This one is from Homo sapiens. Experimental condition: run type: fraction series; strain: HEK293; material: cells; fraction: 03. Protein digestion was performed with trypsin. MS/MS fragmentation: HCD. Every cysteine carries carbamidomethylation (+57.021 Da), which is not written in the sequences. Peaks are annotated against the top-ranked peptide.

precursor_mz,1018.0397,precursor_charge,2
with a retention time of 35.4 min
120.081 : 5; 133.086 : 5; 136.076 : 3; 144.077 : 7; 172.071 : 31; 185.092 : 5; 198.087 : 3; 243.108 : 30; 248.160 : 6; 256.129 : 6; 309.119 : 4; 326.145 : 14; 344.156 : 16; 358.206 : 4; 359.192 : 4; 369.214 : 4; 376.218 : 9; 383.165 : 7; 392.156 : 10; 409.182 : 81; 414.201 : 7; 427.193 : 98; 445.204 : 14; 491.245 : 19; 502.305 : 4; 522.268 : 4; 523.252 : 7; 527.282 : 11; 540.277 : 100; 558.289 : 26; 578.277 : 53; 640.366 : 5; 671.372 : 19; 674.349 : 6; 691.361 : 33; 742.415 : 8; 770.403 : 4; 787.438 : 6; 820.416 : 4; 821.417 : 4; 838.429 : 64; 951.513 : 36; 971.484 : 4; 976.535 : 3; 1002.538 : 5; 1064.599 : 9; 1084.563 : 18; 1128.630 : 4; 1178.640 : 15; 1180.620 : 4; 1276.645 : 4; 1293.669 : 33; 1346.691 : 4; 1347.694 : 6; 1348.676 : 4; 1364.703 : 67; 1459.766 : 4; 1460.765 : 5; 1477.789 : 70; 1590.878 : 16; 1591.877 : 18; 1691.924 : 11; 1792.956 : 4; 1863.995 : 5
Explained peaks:
| m/z | ion |
|---|---|
| 248.16 | y2 |
| 376.22 | y3 |
| 491.25 | y4 |
| 578.28 | y5 |
| 691.36 | y6 |
| 838.43 | y7 |
| 951.51 | y8 |
| 1064.60 | y9 |
| 1178.64 | y10 |
| 1293.67 | y11 |
| 1364.70 | y12 |
| 1477.79 | y13 |
| 1590.88 | y14 |
| 1691.92 | y15 |
| 1792.96 | y16 |
| 1864.00 | y17 |
| 172.07 | b1 |
| 243.11 | b2 |
| 344.16 | b3 |
| 445.20 | b4 |
| 558.29 | b5 |
| 671.37 | b6 |
| 742.42 | b7 |
| 971.48 | b9 |
| 1084.56 | b10 |
| 358.21 | y3-H2O |
| 359.19 | y3-NH3 |
| 820.42 | y7-H2O |
| 1276.65 | y11-NH3 |
| 1346.69 | y12-H2O |
| 1459.77 | y13-H2O |
| 1460.77 | y13-NH3 |
| 326.15 | b3-H2O |
| 427.19 | b4-H2O |
| 540.28 | b5-H2O |
| 1180.62 | b11-NH3 |
| 144.08 | a1 |
| 414.20 | int IADN |
| 120.08 | F immonium |
| 821.42 | y7-H2O isotope |
| 1347.69 | y12-H2O isotope |
| 1591.88 | y14 isotope |
ID: [Carbamyl]-QATTIIADNIIFLSDQTK
Est. probability: 0.99
Could also be: none
Molecular formula: C89H147N23O31
Precursor mass error: +0.7 ppm
Share of listed intensity explained: 82%
Cleavages seen: 16 of 17
Precursor neutral mass: 2034.065 Da